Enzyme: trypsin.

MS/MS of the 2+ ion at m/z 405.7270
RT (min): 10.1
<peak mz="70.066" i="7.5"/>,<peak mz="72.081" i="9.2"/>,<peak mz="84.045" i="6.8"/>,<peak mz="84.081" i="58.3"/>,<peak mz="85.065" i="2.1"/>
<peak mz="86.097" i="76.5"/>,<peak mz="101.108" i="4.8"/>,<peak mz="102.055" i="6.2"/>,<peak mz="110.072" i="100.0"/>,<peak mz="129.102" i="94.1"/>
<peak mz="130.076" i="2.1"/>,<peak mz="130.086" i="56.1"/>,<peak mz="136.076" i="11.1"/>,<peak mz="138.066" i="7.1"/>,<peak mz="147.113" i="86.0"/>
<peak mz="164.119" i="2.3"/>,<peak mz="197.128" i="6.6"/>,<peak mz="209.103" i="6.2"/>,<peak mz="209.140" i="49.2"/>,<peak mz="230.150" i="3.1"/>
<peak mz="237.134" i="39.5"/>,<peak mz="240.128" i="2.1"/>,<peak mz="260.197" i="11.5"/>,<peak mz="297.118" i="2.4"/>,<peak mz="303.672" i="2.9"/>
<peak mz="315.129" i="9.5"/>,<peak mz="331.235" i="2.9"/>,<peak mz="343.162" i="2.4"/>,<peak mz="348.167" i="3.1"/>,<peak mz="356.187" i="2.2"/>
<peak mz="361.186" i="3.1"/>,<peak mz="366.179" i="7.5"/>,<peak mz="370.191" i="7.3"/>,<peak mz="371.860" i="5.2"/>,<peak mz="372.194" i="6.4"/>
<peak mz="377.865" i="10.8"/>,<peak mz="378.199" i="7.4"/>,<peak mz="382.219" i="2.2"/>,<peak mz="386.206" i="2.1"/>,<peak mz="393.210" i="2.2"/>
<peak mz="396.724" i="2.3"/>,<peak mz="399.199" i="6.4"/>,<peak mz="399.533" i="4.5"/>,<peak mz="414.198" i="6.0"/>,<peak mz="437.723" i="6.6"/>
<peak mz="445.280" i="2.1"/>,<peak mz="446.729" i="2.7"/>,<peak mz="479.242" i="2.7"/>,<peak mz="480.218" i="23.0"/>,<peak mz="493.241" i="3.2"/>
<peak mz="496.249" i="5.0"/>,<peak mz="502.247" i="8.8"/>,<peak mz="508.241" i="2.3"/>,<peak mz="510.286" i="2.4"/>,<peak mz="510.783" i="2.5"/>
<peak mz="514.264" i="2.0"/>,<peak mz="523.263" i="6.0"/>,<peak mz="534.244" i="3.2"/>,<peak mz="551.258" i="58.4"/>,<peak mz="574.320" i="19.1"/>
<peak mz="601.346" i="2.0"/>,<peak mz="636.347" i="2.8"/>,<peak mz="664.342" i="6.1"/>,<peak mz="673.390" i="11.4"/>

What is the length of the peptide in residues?
A total of 7 residues.

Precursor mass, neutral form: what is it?
(m/z − 1.00728) × 2 = 809.439 Da.

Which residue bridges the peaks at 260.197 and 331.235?
The residue mass of alanine (A) is 71.037, which matches the gap of 71.038.

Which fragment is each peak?
147.113 → y_1
260.197 → y_2
331.235 → y_3
445.280 → y_4
574.320 → y_5
673.390 → y_6
237.134 → b_2
366.179 → b_3
480.218 → b_4
551.258 → b_5
664.342 → b_6
129.102 → y_1-H2O
130.086 → y_1-NH3
348.167 → b_3-H2O
209.140 → a_2
523.263 → a_5
636.347 → a_6
396.724 → precursor-H2O++
297.118 → internal-ENA-H2O
315.129 → internal-ENA
343.162 → internal-VEN
414.198 → internal-VENA
72.081 → V immonium
84.045 → E-H2O immonium
84.081 → K-NH3 immonium
86.097 → L/I immonium
101.108 → K immonium
102.055 → E immonium
110.072 → H immonium

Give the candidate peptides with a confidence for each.
1) HVENALK (confidence 0.99)

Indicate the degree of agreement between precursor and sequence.
Calc. m/z 405.7271, error -0.1 ppm.

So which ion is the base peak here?
The annotation at m/z 110.072 is H immonium, which stands for the immonium ion of histidine.

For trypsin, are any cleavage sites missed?
No missed cleavages.